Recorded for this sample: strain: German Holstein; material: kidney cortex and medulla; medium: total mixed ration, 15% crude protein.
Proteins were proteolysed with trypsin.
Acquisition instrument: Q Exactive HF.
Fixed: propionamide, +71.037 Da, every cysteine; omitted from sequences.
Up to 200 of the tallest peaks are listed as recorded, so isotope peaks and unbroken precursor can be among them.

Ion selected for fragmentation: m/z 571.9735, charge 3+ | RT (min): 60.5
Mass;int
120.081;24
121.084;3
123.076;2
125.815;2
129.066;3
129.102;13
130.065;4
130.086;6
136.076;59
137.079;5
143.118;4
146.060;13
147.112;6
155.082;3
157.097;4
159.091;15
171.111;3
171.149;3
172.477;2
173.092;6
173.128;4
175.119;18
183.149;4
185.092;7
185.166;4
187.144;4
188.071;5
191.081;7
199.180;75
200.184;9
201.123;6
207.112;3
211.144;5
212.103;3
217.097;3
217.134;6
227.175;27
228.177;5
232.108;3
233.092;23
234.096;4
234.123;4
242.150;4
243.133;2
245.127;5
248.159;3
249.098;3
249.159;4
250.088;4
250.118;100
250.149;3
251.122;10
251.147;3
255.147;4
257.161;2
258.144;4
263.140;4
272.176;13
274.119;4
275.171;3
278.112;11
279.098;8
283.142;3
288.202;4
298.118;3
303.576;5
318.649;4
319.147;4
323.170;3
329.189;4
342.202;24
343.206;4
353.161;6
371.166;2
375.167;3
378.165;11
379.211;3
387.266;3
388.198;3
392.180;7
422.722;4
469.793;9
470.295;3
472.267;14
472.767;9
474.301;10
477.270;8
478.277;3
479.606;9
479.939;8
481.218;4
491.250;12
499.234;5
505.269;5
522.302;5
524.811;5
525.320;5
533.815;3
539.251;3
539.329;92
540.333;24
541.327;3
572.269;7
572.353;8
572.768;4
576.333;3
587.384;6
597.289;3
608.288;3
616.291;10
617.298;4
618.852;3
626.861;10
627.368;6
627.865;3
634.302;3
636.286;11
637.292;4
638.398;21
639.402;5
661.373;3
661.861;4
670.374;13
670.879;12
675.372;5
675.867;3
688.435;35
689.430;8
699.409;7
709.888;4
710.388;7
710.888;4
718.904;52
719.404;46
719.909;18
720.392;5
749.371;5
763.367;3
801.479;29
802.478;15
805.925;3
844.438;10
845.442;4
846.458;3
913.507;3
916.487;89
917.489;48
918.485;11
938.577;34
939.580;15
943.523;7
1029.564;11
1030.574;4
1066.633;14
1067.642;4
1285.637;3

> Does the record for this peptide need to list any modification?
No.

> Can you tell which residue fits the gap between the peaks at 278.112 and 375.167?
For a gap of 97.055, the match is proline (P), with residue mass 97.053.

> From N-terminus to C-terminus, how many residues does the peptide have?
A total of 14 residues.

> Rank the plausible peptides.
NYPSWQHITLSVLR, probability 99%

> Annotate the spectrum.
y1 at 175.119, y2 at 288.202, y3 at 387.266, y4 at 474.301, y5 at 587.384, y6 at 688.435, y8 at 938.577, y8²⁺ at 469.793, y9 at 1066.633, y9²⁺ at 533.815, y10²⁺ at 626.861, y11²⁺ at 670.374, y12²⁺ at 718.904, y12³⁺ at 479.606, b2 at 278.112, b3 at 375.167, y9-H2O²⁺ at 524.811, y11-H2O²⁺ at 661.373, y11-NH3²⁺ at 661.861, y12-NH3²⁺ at 710.388, a2 at 250.118, int(QHI) at 379.211, int(PSWQH) at 636.286, int(PSWQHI) at 749.371, Y immonium at 136.076, W immonium at 159.091, Y immonium 13C at 137.079, a2 13C at 251.122, y8²⁺ 13C at 470.295, y12³⁺ 13C at 479.939, y10²⁺ 13C at 627.368, y10²⁺ 13C2 at 627.865, int(PSWQH) 13C at 637.292, y11²⁺ 13C at 670.879, y12-NH3²⁺ 13C at 710.888, y12²⁺ 13C at 719.404, y12²⁺ 13C2 at 719.909, y8 13C at 939.580, y9 13C at 1067.642
Probably co-isolated: LLDYVPIGPR/2 at m/z 571.83, with b2 at 227.175, y3 at 329.189, b3 at 342.202, y5 at 539.329, y6 at 638.398, y8 at 916.487, y9 at 1029.564